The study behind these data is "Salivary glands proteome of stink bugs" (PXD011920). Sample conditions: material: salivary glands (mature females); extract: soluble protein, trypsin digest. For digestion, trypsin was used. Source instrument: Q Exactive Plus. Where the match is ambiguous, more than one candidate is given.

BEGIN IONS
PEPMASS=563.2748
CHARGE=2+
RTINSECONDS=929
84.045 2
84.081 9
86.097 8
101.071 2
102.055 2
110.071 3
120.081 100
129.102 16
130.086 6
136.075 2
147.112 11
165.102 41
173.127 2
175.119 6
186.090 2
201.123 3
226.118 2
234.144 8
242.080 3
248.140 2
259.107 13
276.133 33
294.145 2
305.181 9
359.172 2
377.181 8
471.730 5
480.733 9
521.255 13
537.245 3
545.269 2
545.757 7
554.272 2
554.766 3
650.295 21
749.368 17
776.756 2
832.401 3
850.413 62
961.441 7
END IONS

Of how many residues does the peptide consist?
Length: 10 residues.

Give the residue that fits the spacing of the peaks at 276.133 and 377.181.
gap=101.048; residue=threonine (T); residue mass=101.048

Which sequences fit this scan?
FQTVESEASK
Confidence in the match: 0.99

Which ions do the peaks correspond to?
84.045 imm(E-H2O), 84.081 imm(K-NH3), 101.071 imm(Q), 102.055 imm(E), 120.081 imm(F), 129.102 y1-H2O, 130.086 y1-NH3, 147.112 y1, 173.127 int TV-CO, 201.123 int TV, 234.144 y2, 248.140 a2, 259.107 b2-NH3, 276.133 b2, 305.181 y3, 359.172 b3-H2O, 377.181 b3, 480.733 y9-H2O++, 521.255 y5, 554.272 precursor-H2O++, 650.295 y6, 749.368 y7, 832.401 y8-H2O, 850.413 y8

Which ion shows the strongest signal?
Identity of m/z 120.081: imm(F) - the immonium ion of phenylalanine.

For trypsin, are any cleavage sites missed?
None were missed.

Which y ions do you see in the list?
y1, y2, y3, y5, y6, y7 and y8.